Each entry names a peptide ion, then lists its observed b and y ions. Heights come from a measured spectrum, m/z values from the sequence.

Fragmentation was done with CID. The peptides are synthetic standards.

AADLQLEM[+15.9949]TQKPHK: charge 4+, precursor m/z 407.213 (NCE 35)
888.41|1 b8+
742.38|1 y12++
741.38|1 b7+
740.37|1 b13++
738.43|2 y6+
637.38|1 y5+
628.33|38 y10++
623.31|2 b11++
612.34|21 b6+
564.30|999 y9++
518.94|40 y13+++
499.25|237 b5+
495.26|152 y12+++
456.91|72 y11+++
443.23|111 y7++
419.22|20 y10+++
381.22|20 y3+
371.19|178 b4+
369.72|20 y6++
338.84|35 y8+++
319.19|5 y5++
295.83|17 y7+++
284.17|52 y2+
258.11|79 b3+
255.16|4 y4++
213.13|7 y5+++
191.12|2 y3++
170.44|1 y4+++
147.11|17 y1+
143.08|50 b2+
142.59|1 y2++

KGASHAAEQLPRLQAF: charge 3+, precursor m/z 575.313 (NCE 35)
1243.68|1 y11+
1172.64|6 y10+
1101.61|11 y9+
993.51|45 b10+
972.56|40 y8+
880.43|51 b9+
844.50|87 y7+
798.42|201 y15++
779.93|999 b15++
769.91|6 y14++
752.37|41 b8+
744.41|388 b14++
734.39|14 y13++
731.42|779 y6+
690.87|2 y12++
680.38|90 b13++
634.37|14 y5+
623.84|59 b12++
623.33|59 b7+
622.34|6 y11++
586.82|2 y10++
552.29|23 b6+
551.31|12 y9++
545.79|12 b11++
497.26|795 b10++
486.78|11 y8++
481.25|39 b5+
478.27|45 y4+
440.72|305 b9++
422.76|35 y7++
376.69|79 b8++
366.21|69 y6++
365.18|9 y3+
344.19|4 b4+
317.69|1 y5++
312.17|34 b7++
276.65|21 b6++
257.16|1 b3+
241.13|7 b5++
237.12|68 y2+
166.09|35 y1+

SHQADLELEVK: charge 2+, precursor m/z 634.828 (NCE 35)
1181.62|1 y10+
1122.54|104 b10+
1044.56|999 y9+
1023.47|260 b9+
916.50|613 y8+
894.43|65 b8+
845.46|202 y7+
781.35|131 b7+
730.43|159 y6+
652.30|45 b6+
617.35|284 y5+
591.31|138 y10++
561.77|12 b10++
539.22|127 b5+
522.78|18 y9++
512.24|41 b9++
488.31|147 y4+
447.72|11 b8++
424.19|70 b4+
391.18|1 b7++
375.22|35 y3+
353.16|208 b3+
326.66|5 b6++
270.11|3 b5++
246.18|112 y2+
225.10|484 b2+

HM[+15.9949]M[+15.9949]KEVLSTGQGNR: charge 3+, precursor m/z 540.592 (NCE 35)
1146.53|2 b10+
1060.54|8 y10+
988.46|20 b8+
931.50|30 y9+
901.43|59 b7+
832.43|248 y8+
788.34|77 b6+
741.86|266 y13++
723.33|50 b13++
719.34|999 y7+
689.27|54 b5+
668.34|43 y12++
666.31|26 b12++
637.80|95 b11++
632.31|567 y6+
594.82|15 y11++
573.77|53 b10++
560.23|83 b4+
545.26|20 b9++
531.26|789 y5+
530.77|21 y10++
494.73|229 b8++
474.24|226 y4+
466.25|28 y9++
451.22|712 b7++
432.14|35 b3+
416.72|36 y8++
394.68|290 b6++
346.18|204 y3+
345.14|45 b5++
316.66|50 y6++
289.16|19 y2+
285.10|36 b2+
280.62|21 b4++
266.14|14 y5++
216.57|10 b3++
175.12|23 y1+

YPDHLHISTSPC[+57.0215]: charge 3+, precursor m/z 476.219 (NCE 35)
1151.55|1 b10+
1064.52|1 b9+
963.47|1 b8+
876.44|2 b7+
801.36|1 y7+
763.35|3 b6+
664.30|2 y6+
632.29|10 y11++
626.29|12 b5+
624.80|223 b11++
583.77|6 y10++
576.28|999 b10++
551.21|1 y5+
532.76|24 b9++
526.25|5 y9++
513.21|2 b4+
482.24|4 b8++
464.18|143 y4+
438.72|13 b7++
401.18|3 y7++
382.18|5 b6++
376.15|3 b3+
363.13|8 y3+
276.10|375 y2+
261.12|2 b2+
179.05|80 y1+

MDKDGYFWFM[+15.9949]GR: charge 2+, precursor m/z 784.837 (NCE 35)
1437.63|11 y11+
1394.55|12 b11+
1337.53|37 b10+
1322.60|16 y10+
1194.50|422 y9+
1190.50|72 b9+
1079.48|550 y8+
1043.43|167 b8+
1022.46|156 y7+
859.39|670 y6+
857.35|224 b7+
719.32|200 y11++
712.32|460 y5+
710.28|355 b6+
697.78|10 b11++
669.27|19 b10++
661.80|999 y10++
597.76|16 y9++
547.22|51 b5+
540.24|14 y8++
526.24|257 y4+
522.22|10 b8++
511.73|8 y7++
490.20|286 b4+
430.20|87 y6++
429.18|9 b7++
379.18|54 y3+
375.17|53 b3+
247.07|7 b2+
232.14|19 y2+

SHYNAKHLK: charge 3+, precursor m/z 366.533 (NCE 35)
838.40|7 b7+
710.43|9 y6+
701.34|47 b6+
596.39|73 y5+
573.24|75 b5+
525.35|31 y4+
505.78|197 y8++
502.20|77 b4+
476.24|633 b8++
437.25|999 y7++
419.70|252 b7++
397.26|165 y3+
388.16|94 b3+
355.72|588 y6++
351.17|277 b6++
298.70|112 y5++
287.12|53 b5++
263.18|42 y4++
260.20|112 y2+
251.61|104 b4++
225.10|387 b2+
199.13|117 y3++
194.58|32 b3++
147.11|114 y1+
113.05|1 b2++

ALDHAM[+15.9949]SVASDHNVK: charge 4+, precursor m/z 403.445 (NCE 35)
956.48|2 y9+
912.42|3 b9+
841.39|5 b8+
770.38|77 y7+
770.36|77 y14++
742.32|14 b7+
699.34|52 y6+
683.30|8 b13++
656.31|15 y12++
655.29|16 b6+
612.31|20 y5+
587.78|70 y11++
552.26|21 y10++
513.91|999 y14+++
508.25|255 b5+
500.23|30 b10++
497.28|30 y4+
488.89|12 b14+++
478.74|185 y9++
456.72|23 b9++
437.88|140 y12+++
437.21|16 b4+
435.23|39 y8++
421.20|37 b8++
417.85|6 b12+++
392.19|104 y11+++
385.69|316 y7++
371.66|41 b7++
368.51|18 y10+++
360.22|26 y3+
350.17|45 y6++
328.15|61 b6++
319.50|9 y9+++
306.66|61 y5++
300.16|8 b3+
290.49|5 y8+++
257.46|11 y7+++
254.63|8 b5++
249.15|108 y4++
246.18|9 y2+
219.11|7 b4++
185.13|380 b2+
180.62|4 y3++
166.43|8 y4+++
147.11|17 y1+

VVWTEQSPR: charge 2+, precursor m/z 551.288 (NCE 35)
1002.50|6 y8+
927.46|52 b8+
903.43|563 y7+
830.40|51 b7+
743.37|78 b6+
717.35|215 y6+
616.30|151 y5+
615.31|59 b5+
501.75|57 y8++
487.26|149 y4+
486.27|55 b4+
452.22|999 y7++
385.22|60 b3+
359.20|117 y3+
359.18|117 y6++
272.17|66 y2+
244.13|1 y4++
199.14|91 b2+
175.12|17 y1+

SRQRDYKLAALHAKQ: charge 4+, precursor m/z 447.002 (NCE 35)
934.49|2 b7+
851.51|11 y8+
849.48|1 y14++
806.39|1 b6+
771.43|2 y13++
755.92|86 b13++
738.43|16 y7+
720.40|133 b12++
707.40|8 y12++
667.39|38 y6+
651.87|399 b11++
643.33|55 b5+
629.35|21 y11++
596.35|124 y5+
595.33|242 b10++
571.84|111 y10++
559.81|198 b9++
546.98|999 b14+++
528.30|13 b4+
524.29|96 b8++
514.62|19 y13+++
504.28|451 b13+++
490.31|24 y9++
483.27|257 y4+
480.60|717 b12+++
467.75|114 b7++
434.91|205 b11+++
419.90|77 y11+++
403.70|45 b6++
397.22|69 b10+++
381.56|52 y10+++
373.54|47 b9+++
372.20|18 b3+
369.72|42 y7++
349.86|45 b8+++
346.21|256 y3+
334.20|42 y6++
327.21|21 y9+++
322.17|258 b5++
312.17|24 b7+++
298.68|38 y5++
275.17|60 y2+
269.47|5 b6+++
264.65|82 b4++
246.81|4 y7+++
244.14|15 b2+
242.14|169 y4++
223.13|8 y6+++
215.11|10 b5+++
199.46|18 y5+++
176.77|3 b4+++
147.08|99 y1+
138.09|3 y2++

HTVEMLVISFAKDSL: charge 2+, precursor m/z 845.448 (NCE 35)
1558.79|6 b14+
1552.83|82 y14+
1471.76|24 b13+
1451.78|267 y13+
1356.73|42 b12+
1352.71|116 y12+
1228.64|329 b11+
1223.67|140 y11+
1157.60|94 b10+
1092.63|147 y10+
1010.53|202 b9+
979.55|251 y9+
923.50|610 b8+
880.48|406 y8+
810.42|764 b7+
779.90|540 b14++
776.92|42 y14++
767.39|718 y7+
736.38|999 b13++
726.39|138 y13++
711.35|294 b6+
680.36|308 y6+
612.34|31 y11++
598.27|127 b5+
579.30|29 b10++
533.29|224 y5+
490.28|22 y9++
467.22|83 b4+
462.26|208 y4+
462.25|208 b8++
405.71|19 b7++
384.20|22 y7++
338.18|39 b3+
334.16|14 y3+
239.11|29 b2+